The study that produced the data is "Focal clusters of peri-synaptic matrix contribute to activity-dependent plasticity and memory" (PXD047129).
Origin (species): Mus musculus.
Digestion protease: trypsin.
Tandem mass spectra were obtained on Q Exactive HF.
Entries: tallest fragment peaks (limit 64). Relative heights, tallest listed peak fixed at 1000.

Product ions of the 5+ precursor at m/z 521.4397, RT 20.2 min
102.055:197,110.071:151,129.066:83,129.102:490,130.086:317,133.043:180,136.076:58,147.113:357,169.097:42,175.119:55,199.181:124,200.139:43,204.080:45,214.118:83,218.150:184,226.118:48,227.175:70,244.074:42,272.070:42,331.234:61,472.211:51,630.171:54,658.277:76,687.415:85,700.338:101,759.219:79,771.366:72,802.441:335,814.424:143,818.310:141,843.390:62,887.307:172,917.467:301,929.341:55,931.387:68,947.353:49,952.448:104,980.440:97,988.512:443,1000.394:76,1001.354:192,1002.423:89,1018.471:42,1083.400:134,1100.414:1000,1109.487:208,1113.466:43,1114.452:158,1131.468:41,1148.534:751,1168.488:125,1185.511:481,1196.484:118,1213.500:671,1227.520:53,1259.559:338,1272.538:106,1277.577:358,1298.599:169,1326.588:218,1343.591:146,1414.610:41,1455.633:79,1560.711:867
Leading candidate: VNKEC[Carbamidomethyl]C[Carbamidomethyl]HGDLLEC[Carbamidomethyl]ADDRAELAK
Confidence: very strong
Molecular formula: C104H171N33O39S3
Calculated mass: 2602.1574 Da
Precursor error: +1.8 ppm
Intensity explained: 67%
Backbone bonds with an ion: 12 of 21
Source protein: Albumin (Alb, P07724)
Position in protein: 265-286
Taxon: Mus musculus
Observed mass: 2602.162 Da
Labelled peaks: 1100.414 = b(9) | 1148.534 = y(10) | 1213.500 = b(10) | 129.102 = y(1)-18 | 1185.511 = a(10) | 988.512 = y(9) | 1277.577 = y(11) | 147.113 = y(1) | 1259.559 = y(11)-18 | 802.441 = y(7) | 130.086 = y(1)-17 | 917.467 = y(8) | 1326.588 = b(11) | 102.055 = immonium E | 218.150 = y(2) | 133.043 = immonium C(cam) | 1298.599 = a(11) | 110.071 = immonium H | 1083.400 = b(9)-17 | 199.181 = int LL-28 | 1196.484 = b(10)-17 | 687.415 = y(6) | 214.118 = b(2) | 1455.633 = b(12) | 227.175 = int LL | 331.234 = y(3) | 472.211 = int DRAE | 200.139 = y(2)-18